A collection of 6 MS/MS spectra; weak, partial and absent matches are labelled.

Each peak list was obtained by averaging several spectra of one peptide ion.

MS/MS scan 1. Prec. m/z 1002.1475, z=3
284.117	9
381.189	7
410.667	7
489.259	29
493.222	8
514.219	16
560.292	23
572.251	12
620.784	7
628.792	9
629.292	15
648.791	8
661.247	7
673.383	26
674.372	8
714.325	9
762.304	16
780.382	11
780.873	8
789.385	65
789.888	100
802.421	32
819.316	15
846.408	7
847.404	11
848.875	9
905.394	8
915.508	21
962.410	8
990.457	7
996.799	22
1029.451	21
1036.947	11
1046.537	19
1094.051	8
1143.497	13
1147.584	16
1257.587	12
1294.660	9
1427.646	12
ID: LM[+15.9949]N[+0.9840]GNNTGPINLGNPGEFTMLELAEN[+0.9840]LI [leaning]; or LM[+15.9949]NGNN[+0.9840]TGPINLGNPGEFTMLELAEN[+0.9840]LI [doubtful]; or LM[+15.9949]NGN[+0.9840]NTGPINLGNPGEFTMLELAEN[+0.9840]LI [doubtful]
Same sequence; the site is what is uncertain.
Assigned peaks for the first candidate:
- y7, 802.421
- y4, 489.259
- y6, 673.383
- y5, 560.292
- b10, 1029.451
- y8, 915.508
- y9, 1046.537
- b7, 762.304
- y10, 1147.584
- b8, 819.316
- b11, 1143.497
- b14, 1427.646
- y11, 1294.660
- b6, 661.247

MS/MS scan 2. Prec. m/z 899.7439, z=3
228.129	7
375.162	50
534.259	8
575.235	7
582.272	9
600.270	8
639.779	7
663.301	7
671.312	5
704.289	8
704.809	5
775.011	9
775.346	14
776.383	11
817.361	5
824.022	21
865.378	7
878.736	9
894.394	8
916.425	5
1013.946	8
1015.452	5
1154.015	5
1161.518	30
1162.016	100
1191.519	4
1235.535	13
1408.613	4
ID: NLM[+15.9949]PQAYDELVEN[+0.9840]C[+57.0215]NILESHYK [leaning]; or NLM[+15.9949]PQAYDELVENC[+57.0215]N[+0.9840]ILESHYK [doubtful]
Same sequence; the site is what is uncertain.
Assigned peaks for the first candidate:
- y19^2, 1162.016
- b3, 375.162
- y20^3, 824.022
- y19^3 iso1, 775.346
- y20^2, 1235.535
- y6, 776.383
- y9^2, 582.272
- y19^3, 775.011
- y4, 534.259
- b5, 600.270
- y16^2, 1013.946
- int PQAYDE, 704.289
- int PQAYD, 575.235
- y10^2, 639.779
- y5, 663.301
- b2, 228.129
- b6, 671.312
- b10, 1191.519

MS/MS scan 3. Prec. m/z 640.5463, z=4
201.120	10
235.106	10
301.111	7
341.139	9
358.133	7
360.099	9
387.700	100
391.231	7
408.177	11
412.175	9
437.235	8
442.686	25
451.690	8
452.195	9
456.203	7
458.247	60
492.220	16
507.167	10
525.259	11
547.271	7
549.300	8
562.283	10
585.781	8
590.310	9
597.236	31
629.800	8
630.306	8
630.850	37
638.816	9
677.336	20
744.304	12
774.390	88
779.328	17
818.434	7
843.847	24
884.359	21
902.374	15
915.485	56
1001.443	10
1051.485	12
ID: NN[+0.9840]AGFPHNVVFDEDEVPSGVDATK [tentative]; or N[+0.9840]NAGFPHNVVFDEDEVPSGVDATK [tentative]
Same sequence; the site is what is uncertain.
Assigned peaks for the first candidate:
- y8^2, 387.700
- y8, 774.390
- b15^2, 843.847
- y7, 677.336
- b14^2, 779.328
- b10, 1051.485
- int FDED, 507.167
- y6, 590.310
- int DED, 360.099
- y9^2, 437.235
- b4, 358.133
- int PSGVD, 456.203
- b3, 301.111

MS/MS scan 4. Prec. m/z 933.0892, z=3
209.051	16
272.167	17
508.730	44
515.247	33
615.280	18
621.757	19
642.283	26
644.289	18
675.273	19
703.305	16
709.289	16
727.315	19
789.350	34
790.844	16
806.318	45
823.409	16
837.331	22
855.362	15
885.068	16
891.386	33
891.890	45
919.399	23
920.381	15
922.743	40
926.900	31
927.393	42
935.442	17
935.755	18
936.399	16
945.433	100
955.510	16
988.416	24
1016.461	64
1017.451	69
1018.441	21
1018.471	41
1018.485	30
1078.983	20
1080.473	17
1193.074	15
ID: MAPNEVFGVAFN[+0.9840]GGFNQPIMC[+57.0215]GGEPR [leaning]; or MAPNEVFGVAFNGGFN[+0.9840]QPIMC[+57.0215]GGEPR [doubtful]
Same sequence; the site is what is uncertain.
Assigned peaks for the first candidate:
- b9, 945.433
- b10 iso1, 1017.451
- b10, 1016.461
- y7, 806.318
- y16^2 iso1, 891.890
- y9^2, 508.730
- prec-NH3^3, 927.393
- b10 iso2, 1018.471
- b7, 789.350
- y5, 515.247
- y16^2, 891.386
- y17^2, 926.900
- b6, 642.283
- y8, 919.399
- b10 iso2, 1018.441
- y6, 675.273
- int PNEVFG, 644.289
- y2, 272.167
- y12^2, 703.305

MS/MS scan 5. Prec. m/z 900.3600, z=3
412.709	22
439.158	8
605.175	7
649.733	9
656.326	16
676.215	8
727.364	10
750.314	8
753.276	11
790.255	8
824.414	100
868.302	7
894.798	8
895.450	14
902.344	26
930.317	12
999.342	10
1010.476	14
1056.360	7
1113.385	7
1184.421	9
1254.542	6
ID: M[+15.9949]YQGAGEDMGGAGGM[+15.9949]DEDAPAGSGGPGPK [fairly confident]
Assigned peaks:
- y10, 824.414
- y10^2, 412.709
- y8, 656.326
- y11, 895.450
- y12, 1010.476
- b7, 753.276
- b9, 999.342
- y9, 727.364
- b12, 1184.421
- b3, 439.158
- b8, 868.302
- b11, 1113.385
- b10, 1056.360
- y14, 1254.542

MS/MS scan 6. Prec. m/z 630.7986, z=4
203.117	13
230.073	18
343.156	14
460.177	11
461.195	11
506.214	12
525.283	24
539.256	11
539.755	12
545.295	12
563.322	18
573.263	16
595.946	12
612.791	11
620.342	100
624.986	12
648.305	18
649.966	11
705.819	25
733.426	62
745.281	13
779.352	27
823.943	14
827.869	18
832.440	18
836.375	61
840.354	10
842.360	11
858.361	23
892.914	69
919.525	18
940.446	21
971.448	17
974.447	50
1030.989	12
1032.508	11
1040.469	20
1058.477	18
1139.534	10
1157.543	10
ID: MVN[+0.9840]NIYLNFDAFHGDKDHGGVR [tentative]; or MVNN[+0.9840]IYLNFDAFHGDKDHGGVR [tentative]
Same sequence; the site is what is uncertain.
Assigned peaks for the first candidate:
- y16^2, 892.914
- y15^2, 836.375
- y17^2, 974.447
- y14^2, 779.352
- y13^2, 705.819
- y5, 525.283
- y9, 940.446
- int N[+0.9840]N, 230.073
- y12^2, 648.305
- b5, 573.263
- int N[+0.9840]NI, 343.156
- a2, 203.117
- y10^2 iso1, 539.755
- int N[+0.9840]NIY, 506.214
- y18^2, 1030.989
- y10^2, 539.256
- y11^2, 612.791
- y17^3, 649.966
- b4, 460.177

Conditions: Organism: Zea mays. Acquired with CID fragmentation.